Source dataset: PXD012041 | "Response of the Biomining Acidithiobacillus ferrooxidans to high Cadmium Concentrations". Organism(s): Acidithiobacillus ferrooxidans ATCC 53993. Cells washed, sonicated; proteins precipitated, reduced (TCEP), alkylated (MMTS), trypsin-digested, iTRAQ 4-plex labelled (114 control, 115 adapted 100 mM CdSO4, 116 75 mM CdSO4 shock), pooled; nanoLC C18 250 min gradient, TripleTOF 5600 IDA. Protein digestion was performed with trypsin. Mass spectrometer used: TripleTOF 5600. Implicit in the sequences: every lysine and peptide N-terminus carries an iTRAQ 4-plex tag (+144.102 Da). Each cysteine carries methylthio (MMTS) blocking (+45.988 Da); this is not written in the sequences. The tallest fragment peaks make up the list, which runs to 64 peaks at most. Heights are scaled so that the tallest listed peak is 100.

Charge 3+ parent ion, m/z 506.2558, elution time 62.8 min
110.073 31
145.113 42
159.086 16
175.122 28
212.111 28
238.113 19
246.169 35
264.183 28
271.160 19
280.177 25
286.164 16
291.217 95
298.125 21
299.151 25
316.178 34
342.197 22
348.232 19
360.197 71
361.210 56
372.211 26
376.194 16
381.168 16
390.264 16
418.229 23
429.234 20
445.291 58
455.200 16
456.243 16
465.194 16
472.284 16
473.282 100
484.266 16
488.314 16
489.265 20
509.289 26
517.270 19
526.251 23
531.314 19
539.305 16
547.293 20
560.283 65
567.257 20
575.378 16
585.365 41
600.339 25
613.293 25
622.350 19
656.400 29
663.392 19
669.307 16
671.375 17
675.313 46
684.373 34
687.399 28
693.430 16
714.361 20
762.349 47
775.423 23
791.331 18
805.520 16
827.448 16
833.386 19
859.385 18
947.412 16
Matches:
  TNLPNASDAQWR | 0.99
Elemental formula: C62[13C]3H101N20[15N]O21
Calculated mass: 1515.7552 Da
Intensity explained: 28%
Cleavages seen: 8 of 11
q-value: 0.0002
Protein: Lipoprotein (DN052_07485, A0A2W1K753)
Protein positions: 537-548
Taxon: Acidithiobacillus ferrooxidans
Observed mass: 1515.746 Da
Stretches of unproven order: T1-N2, P4-N5, Q10-W11
Assignments:
473.282 b3
360.197 b2
560.283 y4
445.291 a3
762.349 y6
675.313 y5
684.373 b5
175.122 y1
489.265 y3
833.386 y7